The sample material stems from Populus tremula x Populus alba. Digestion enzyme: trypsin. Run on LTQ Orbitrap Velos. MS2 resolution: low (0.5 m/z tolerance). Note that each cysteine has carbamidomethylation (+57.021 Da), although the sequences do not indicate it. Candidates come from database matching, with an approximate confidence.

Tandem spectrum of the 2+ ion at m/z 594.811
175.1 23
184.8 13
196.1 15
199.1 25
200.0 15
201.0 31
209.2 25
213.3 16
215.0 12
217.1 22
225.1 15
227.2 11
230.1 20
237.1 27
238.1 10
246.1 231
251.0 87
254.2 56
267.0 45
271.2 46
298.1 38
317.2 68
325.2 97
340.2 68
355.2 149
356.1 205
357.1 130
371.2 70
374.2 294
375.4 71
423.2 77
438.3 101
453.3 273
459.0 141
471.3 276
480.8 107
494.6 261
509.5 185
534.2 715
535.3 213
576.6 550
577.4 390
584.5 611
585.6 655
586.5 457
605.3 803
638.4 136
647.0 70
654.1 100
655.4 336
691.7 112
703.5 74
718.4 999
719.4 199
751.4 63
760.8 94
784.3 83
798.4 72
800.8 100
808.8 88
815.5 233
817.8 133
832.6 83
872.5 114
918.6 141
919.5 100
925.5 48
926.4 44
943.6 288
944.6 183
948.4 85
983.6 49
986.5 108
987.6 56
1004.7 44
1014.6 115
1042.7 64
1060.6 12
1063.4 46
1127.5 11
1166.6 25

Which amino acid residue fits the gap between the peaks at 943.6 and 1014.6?
Taking the difference yields 71.0, in agreement with alanine (A), residue mass 71.0.

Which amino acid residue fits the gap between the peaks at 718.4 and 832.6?
The distance between the peaks is 114.2, which fits the residue mass of asparagine (N), 114.0.

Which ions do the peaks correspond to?
  175.1 y(1)
  246.1 y(2)
  340.2 b(3)-NH3
  374.2 y(3)
  375.4 y(3) isotope
  453.3 b(4)-H2O
  471.3 b(4)
  509.5 y(9)^2+
  534.2 y(4)
  535.3 y(4) isotope
  585.6 parent-H2O^2+
  638.4 b(6)-NH3
  655.4 b(6)
  718.4 y(6)
  719.4 y(6) isotope
  798.4 b(7)-NH3
  815.5 b(7) or y(7)-NH3
  832.6 y(7)
  872.5 y(8)-NH3
  925.5 b(8)-H2O
  943.6 b(8)
  944.6 b(8) isotope
  986.5 a(9)
  1014.6 b(9)

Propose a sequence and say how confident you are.
[Acetyl]-EKGNAICKAR (95%)